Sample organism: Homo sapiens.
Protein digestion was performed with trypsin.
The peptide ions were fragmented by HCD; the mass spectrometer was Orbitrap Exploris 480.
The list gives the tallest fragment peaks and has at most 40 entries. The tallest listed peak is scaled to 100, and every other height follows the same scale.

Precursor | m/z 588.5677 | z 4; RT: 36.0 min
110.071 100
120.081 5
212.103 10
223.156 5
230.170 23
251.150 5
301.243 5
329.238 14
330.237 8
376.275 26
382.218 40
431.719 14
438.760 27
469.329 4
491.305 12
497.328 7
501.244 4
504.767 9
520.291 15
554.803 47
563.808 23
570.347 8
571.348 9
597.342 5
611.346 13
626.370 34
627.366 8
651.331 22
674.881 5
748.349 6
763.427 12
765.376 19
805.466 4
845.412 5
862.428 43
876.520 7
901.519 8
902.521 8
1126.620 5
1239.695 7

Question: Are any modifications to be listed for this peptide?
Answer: Yes, namely a TMT 6/10/11-plex tag on the N-terminus, carbamidomethylation on C14 and a TMT 6/10/11-plex tag on K16.

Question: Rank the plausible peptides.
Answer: (tmt)-GPLEHLYSLHIPNC(cam)DK(tmt)
Conf.: 99%

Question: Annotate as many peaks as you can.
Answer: 110.071 (immonium H), 212.103 (internal PN), 223.156 (internal HL-CO), 230.170 (intact tag), 251.150 (internal HL), 376.275 (y1), 382.218 (b5++), 431.719 (y5++), 438.760 (b6++), 469.329 (a3), 491.305 (y2), 497.328 (b3), 501.244 (internal HLYS), 520.291 (b7++), 554.803 (b8-H2O++), 563.808 (b8++), 611.346 (b9-H2O++), 626.370 (b4), 651.331 (y3), 748.349 (y4-NH3), 763.427 (b5), 765.376 (y4), 862.428 (y5), 876.520 (b6), 1239.695 (b9)

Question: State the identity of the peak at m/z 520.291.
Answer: What appears at m/z 520.291 is b7++, namely the first 7 residues (GPLEHLY), charge 2+.

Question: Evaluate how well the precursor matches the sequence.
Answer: The calculated m/z is 588.5700, so the error is -3.9 ppm.

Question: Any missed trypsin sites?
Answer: No, none.

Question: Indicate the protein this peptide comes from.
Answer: Insulin-like growth factor-binding protein 2 (IGFBP2, P18065), residues 248 to 263.